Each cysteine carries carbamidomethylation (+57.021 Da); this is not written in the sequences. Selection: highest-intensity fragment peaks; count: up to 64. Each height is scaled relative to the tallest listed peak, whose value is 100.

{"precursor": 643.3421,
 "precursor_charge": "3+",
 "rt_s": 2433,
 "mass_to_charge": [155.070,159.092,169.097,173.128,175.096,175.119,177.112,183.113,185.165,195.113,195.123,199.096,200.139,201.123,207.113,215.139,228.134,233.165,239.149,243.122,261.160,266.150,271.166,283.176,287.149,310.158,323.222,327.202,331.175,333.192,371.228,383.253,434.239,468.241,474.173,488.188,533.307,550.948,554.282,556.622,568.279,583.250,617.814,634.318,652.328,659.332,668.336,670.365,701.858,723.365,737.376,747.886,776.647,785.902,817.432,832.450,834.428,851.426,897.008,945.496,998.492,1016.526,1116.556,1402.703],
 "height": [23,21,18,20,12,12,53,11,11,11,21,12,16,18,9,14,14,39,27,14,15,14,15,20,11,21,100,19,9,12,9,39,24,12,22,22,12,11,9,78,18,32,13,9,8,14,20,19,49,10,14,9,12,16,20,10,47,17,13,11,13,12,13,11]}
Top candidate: FLPPAPTSTAQFHVTWK, very high
Modified residues: none
Molecular formula: C93H134N22O23
Intensity explained: 34%
Bonds covered: 11 of 16
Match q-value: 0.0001
Protein: RNA polymerase II-associated protein 3 (spag, Q86PC1)
Neutral mass: 1927.004 Da
Residues the ladder does not order: F1-L2, P6-T9, W16-K17
Fragment matches:
- 159.092: immonium W
- 233.165: a(2)
- 261.160: b(2)
- 266.150: int PPA
- 333.192: y(2)
- 434.239: y(3)
- 533.307: y(4)
- 556.622: y(15)(3+)
- 670.365: y(5)
- 701.858: y(12)(2+)
- 737.376: y(13)(2+)
- 747.886: b(14)(2+)
- 785.902: y(14)(2+)
- 817.432: y(6)
- 834.428: y(15)(2+)
- 945.496: y(7)
- 1016.526: y(8)
- 1402.703: y(12)

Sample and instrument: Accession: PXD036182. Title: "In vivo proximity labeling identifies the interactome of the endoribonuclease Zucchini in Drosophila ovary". Sample from Drosophila melanogaster. Recorded for this sample: material: ovary; genotype: transgenic Zucchini-TurboID; treatment: bait: Zucchini-TurboID; extract: streptavidin-enriched biotinylated peptides. Enzyme: trypsin. Precursors were fragmented using HCD; instrument: Orbitrap Eclipse.